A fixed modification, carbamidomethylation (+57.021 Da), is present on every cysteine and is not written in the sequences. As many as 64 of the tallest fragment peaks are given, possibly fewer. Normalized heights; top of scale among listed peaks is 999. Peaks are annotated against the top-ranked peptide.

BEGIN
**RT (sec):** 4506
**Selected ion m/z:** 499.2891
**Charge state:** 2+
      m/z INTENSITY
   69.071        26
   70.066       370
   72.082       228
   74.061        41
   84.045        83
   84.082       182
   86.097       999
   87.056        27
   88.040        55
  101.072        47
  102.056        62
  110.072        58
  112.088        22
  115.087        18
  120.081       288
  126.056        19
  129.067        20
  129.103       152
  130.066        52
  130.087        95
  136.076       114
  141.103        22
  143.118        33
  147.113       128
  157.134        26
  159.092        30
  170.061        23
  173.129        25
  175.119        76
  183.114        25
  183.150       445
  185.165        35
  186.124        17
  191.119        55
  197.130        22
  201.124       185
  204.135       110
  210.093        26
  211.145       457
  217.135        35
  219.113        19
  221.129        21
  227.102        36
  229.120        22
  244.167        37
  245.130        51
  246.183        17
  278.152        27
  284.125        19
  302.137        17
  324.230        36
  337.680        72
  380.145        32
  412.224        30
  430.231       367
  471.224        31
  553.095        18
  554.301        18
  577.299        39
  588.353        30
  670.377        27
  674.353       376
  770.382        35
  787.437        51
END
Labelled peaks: 147.113 = y1; 204.135 = y2; 430.231 = y4; 577.299 = y5; 674.353 = y6; 337.680 = y6 2+; 787.437 = y7; 211.145 = b2; 324.230 = b3; 129.103 = y1-H2O; 130.087 = y1-NH3; 186.124 = y2-H2O; 412.224 = y4-H2O; 183.150 = a2; 217.135 = internal PF-CO; 227.102 = internal PE; 245.130 = internal PF; 284.125 = internal PEG; 471.224 = internal PFPE; 70.066 = Imm-P; 84.045 = Imm-E-H2O; 84.082 = Imm-K-NH3; 86.097 = Imm-L/I; 102.056 = Imm-E; 120.081 = Imm-F
Proposed peptide: LPIPFPEGK
Match confidence: 99%
Molecular formula: C49H76N10O12; Precursor error: -0.8 ppm; Matched intensity: 74%; Backbone bonds with an ion: 6 of 8; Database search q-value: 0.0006; From protein: Serine/threonine-protein kinase VRK2 (VRK2, Q86Y07); Protein positions: 11-19; Protein's organism: Homo sapiens; Neutral mass: 996.564 Da; Stretches of unproven order: L1-P2, P6-E7

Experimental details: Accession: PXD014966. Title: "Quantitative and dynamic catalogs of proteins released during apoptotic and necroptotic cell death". The sample originates from Homo sapiens. The sample was digested using trypsin. Fragmentation = HCD.